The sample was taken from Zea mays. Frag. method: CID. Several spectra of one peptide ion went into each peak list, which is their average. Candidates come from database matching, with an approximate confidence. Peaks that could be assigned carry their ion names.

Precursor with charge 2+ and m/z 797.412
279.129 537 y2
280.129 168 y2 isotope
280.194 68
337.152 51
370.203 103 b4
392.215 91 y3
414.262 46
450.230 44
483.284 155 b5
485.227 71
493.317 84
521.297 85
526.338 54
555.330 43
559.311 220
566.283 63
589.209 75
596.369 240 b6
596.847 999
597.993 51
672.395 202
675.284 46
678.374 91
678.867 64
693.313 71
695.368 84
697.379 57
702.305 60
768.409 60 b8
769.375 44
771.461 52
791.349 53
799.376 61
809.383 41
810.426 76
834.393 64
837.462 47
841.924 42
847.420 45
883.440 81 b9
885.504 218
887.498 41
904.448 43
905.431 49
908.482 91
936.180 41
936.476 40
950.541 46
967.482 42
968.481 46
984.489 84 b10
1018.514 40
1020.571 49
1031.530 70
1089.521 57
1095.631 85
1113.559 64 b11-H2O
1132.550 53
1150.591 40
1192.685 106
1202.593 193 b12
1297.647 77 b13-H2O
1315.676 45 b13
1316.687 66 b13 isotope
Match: ALGQLIGDDTFALPY
ID confidence: very strong
PTMs: none
Residues whose order the peaks leave open: A1-Q4, G7-D8, F11-A12, P14-Y15